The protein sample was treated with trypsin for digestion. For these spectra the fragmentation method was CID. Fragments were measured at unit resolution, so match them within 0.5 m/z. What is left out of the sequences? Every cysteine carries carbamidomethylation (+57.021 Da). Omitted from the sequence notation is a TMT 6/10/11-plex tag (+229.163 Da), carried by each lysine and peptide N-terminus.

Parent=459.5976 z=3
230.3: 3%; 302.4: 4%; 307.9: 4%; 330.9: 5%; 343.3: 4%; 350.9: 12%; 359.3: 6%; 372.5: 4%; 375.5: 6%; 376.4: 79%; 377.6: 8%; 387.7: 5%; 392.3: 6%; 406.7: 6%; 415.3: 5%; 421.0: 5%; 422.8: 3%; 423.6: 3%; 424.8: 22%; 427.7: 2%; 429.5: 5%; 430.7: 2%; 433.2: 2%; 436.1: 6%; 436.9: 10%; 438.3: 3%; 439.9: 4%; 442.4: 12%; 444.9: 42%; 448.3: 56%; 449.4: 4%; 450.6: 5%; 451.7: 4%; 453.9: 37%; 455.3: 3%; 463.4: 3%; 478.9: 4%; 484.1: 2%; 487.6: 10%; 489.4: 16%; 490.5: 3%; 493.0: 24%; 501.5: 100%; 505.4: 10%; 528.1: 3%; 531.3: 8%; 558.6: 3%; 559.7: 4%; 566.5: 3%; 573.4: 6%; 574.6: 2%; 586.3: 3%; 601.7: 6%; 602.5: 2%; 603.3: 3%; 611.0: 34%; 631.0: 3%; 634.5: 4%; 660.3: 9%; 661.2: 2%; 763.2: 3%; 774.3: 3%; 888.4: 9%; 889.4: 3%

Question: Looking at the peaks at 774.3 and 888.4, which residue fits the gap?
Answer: For a gap of 114.1, the match is asparagine (N), with residue mass 114.0.

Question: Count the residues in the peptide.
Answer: Its length is 8 residues.

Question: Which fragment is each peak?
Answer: y1 376.4 | y1 M+1 377.6 | b2-H2O 442.4 | b6^2 444.9 | precursor-H2O^3 453.9 | y2 489.4 | y2 M+1 490.5 | b7^2 501.5 | b3 531.3 | y3 603.3 | b4 660.3 | b4 M+1 661.2 | b5 774.3 | b6 888.4 | b6 M+1 889.4

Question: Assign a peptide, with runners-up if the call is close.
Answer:
* ETAENNLK | 99%

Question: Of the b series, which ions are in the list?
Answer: b3, b4, b5, b6 and b7.

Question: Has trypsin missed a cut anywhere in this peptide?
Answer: Count: 0.

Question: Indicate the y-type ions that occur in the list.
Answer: y1, y2 and y3.

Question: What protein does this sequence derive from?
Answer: Heat shock protein 105 kDa (Hsph1, Q61699), residues 127 to 134.